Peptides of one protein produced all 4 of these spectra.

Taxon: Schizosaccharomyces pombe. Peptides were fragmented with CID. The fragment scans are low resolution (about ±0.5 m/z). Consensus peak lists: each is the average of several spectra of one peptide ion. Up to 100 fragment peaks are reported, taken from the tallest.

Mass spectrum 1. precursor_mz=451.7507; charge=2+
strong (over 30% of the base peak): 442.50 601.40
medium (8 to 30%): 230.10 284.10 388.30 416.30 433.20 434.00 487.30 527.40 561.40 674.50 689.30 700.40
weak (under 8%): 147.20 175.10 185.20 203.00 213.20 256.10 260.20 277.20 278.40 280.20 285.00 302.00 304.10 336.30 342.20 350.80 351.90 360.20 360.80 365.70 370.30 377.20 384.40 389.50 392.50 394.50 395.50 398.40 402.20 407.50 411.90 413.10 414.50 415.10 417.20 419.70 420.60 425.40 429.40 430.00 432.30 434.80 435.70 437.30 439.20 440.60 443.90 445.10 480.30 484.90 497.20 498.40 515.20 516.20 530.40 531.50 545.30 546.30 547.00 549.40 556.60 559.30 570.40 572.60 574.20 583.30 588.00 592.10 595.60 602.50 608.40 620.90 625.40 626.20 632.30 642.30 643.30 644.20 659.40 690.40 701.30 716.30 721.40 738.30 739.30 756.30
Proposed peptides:
- DSVNVQIK (near certain)
Marked peaks: 147.20 y1, 260.20 y2, 388.30 y3, 487.30 y4, 601.40 y5, 700.40 y6, 203.00 b2, 416.30 b4, 515.20 b5, 643.30 b6, 756.30 b7, 284.10 b3-H2O, 497.20 b5-H2O, 175.10 a2, 442.50 prec-H2O²⁺, 516.20 b5 isotope, 602.50 y5 isotope, 701.30 y6 isotope

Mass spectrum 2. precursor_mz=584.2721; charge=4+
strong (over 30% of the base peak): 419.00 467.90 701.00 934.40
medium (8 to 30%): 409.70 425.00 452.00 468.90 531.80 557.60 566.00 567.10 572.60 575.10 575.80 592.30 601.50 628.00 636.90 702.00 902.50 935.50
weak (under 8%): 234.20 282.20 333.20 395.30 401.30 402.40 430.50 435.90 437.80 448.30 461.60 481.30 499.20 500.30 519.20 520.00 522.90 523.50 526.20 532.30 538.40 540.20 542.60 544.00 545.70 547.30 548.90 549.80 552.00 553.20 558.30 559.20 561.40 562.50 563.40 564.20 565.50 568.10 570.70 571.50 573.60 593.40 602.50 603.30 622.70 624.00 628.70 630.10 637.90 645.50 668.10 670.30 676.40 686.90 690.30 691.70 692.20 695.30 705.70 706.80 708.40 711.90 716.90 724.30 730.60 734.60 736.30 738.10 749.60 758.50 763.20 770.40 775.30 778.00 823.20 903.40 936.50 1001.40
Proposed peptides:
- HDLHENGVPDSAQPM(ox)ELDVSK (near certain)
Marked peaks: 448.30 y4, 561.40 y5, 690.30 y6, 934.40 y8, 531.80 y9²⁺, 567.10 y10²⁺, 902.50 b8, 452.00 b8²⁺, 557.60 b10²⁺, 601.50 b11²⁺, 636.90 b12²⁺, 425.00 b12³⁺, 701.00 b13²⁺, 628.00 b12-H2O²⁺, 419.00 y7²⁺ or b12-H2O³⁺, 467.90 y8²⁺ or b13³⁺, 592.30 b11-H2O²⁺ or b16³⁺, 903.40 b8 isotope, 935.50 y8 isotope

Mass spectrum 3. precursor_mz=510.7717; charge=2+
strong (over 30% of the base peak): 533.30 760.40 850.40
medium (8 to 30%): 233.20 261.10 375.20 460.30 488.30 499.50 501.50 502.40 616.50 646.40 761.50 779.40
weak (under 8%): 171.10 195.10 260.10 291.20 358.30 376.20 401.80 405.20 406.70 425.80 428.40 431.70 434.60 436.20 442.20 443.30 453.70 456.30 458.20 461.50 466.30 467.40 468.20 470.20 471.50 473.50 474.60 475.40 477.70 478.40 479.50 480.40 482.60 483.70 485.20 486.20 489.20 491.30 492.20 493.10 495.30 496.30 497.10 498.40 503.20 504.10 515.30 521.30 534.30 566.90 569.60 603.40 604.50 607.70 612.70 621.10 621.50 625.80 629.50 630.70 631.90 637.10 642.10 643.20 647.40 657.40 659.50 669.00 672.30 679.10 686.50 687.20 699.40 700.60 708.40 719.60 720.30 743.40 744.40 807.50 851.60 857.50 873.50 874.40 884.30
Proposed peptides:
- FLNLPSSDK (near certain)
Marked peaks: 436.20 y4, 533.30 y5, 646.40 y6, 760.40 y7, 873.50 y8, 261.10 b2, 375.20 b3, 488.30 b4, 874.40 b8, 743.40 y7-NH3, 857.50 b8-NH3, 233.20 a2, 460.30 a4, 376.20 b3 isotope, 489.20 b4 isotope, 534.30 y5 isotope, 647.40 y6 isotope, 761.50 y7 isotope

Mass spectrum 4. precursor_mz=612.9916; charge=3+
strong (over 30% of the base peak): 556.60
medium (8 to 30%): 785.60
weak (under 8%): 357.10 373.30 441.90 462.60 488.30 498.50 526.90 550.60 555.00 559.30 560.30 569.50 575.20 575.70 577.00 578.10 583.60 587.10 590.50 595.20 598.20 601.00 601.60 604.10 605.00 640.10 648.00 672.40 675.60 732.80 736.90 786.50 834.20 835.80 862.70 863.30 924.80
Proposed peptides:
- IGPPSTSHFQILADTPR (near certain)
Marked peaks: 373.30 y3, 559.30 y5, 672.40 y6, 834.20 y15²⁺, 556.60 y15³⁺, 862.70 y16²⁺, 583.60 b11²⁺, 590.50 y10-H2O²⁺, 785.60 y14²⁺ or y7, 560.30 y5 isotope

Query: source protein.
SWI/SNF and RSC complexes subunit ssr1 (ssr1, O13788).

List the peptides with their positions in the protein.
HDLHENGVPDSAQPMELDVSK (9-29), IGPPSTSHFQILADTPR (151-167), FLNLPSSDK (331-339), DSVNVQIK (439-446).

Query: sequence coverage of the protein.
They cover 55 of 527 residues (10%).